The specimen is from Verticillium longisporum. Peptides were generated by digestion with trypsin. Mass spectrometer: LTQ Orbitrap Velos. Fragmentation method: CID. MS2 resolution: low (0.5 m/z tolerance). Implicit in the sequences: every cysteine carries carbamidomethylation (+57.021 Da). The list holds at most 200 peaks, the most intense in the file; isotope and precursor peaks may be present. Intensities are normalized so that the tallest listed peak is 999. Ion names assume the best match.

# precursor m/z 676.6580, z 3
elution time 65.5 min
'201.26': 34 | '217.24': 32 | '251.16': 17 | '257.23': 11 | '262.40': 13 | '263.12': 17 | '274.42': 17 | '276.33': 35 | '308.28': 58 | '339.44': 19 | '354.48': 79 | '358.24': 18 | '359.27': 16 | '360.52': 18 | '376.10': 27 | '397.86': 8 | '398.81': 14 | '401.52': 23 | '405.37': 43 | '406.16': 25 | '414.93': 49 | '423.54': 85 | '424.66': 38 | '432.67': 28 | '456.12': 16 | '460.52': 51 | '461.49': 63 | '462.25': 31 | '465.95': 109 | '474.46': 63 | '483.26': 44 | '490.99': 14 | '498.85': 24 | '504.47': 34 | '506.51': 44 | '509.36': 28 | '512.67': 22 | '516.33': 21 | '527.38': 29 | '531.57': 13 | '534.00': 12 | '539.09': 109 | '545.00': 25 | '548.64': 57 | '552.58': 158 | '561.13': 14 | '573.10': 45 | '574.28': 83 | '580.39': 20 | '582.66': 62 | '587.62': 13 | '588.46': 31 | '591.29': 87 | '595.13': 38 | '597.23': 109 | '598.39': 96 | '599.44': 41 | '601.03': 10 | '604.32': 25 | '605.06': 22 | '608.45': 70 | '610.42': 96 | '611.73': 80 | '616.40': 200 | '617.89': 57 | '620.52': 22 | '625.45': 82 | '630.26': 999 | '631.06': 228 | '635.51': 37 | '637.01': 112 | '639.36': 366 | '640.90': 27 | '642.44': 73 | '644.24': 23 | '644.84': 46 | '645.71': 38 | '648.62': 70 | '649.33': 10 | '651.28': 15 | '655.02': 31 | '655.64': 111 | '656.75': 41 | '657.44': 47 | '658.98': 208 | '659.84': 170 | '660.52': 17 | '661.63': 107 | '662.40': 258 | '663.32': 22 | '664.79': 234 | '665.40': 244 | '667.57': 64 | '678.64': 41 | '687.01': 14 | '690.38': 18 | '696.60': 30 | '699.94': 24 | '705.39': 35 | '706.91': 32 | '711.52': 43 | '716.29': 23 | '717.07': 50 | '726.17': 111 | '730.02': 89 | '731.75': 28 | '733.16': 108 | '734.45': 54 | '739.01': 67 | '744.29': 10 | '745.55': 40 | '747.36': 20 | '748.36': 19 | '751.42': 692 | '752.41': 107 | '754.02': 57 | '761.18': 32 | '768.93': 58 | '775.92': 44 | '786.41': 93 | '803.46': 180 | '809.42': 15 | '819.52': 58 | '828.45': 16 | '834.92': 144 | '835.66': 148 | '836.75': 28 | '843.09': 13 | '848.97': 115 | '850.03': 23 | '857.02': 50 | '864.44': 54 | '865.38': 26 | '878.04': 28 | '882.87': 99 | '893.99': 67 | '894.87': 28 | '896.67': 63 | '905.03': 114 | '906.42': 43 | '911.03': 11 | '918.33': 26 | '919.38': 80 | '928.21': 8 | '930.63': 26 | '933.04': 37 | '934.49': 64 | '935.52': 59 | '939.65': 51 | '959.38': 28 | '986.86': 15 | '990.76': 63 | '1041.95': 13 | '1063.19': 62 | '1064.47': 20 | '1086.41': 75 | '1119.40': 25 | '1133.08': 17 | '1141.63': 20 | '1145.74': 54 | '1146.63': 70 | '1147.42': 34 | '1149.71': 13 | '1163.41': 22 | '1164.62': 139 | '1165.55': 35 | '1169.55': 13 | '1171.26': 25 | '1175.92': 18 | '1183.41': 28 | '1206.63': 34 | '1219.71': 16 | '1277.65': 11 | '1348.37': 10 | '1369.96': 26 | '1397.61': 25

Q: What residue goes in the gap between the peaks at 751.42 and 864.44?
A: A gap of 113.02 fits leucine or isoleucine (L/I), residue mass 113.08.

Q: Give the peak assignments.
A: {"276.33": "y2", "751.42": "y6", "864.44": "y7", "597.23": "y10^2+", "726.17": "y12^2+", "848.97": "y14^2+", "835.66": "b7", "934.49": "b8", "1164.62": "b10", "639.36": "b11^2+", "803.46": "b14^2+", "662.40": "y5-H2O", "630.26": "b11-H2O^2+", "730.02": "b13-H2O^2+", "752.41": "y6 13C", "836.75": "b7 13C", "865.38": "y7 13C", "1165.55": "b10 13C"}

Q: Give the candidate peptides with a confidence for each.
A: MSLVM(+15.99)AWVETIAQEM(+15.99)TR [90%]; else M(+15.99)SLVMAWVETIAQEM(+15.99)TR [10%]

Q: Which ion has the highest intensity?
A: The m/z 630.26 peak is b11-H2O^2+, meaning the first 11 residues (MSLVMAWVETI), charge 2+ after loss of water.

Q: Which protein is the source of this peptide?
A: Extracellular serine-rich protein (BN1708_008869, A0A0G4N8T0), residues 763 to 779 (other genes whose proteins hold it: 6).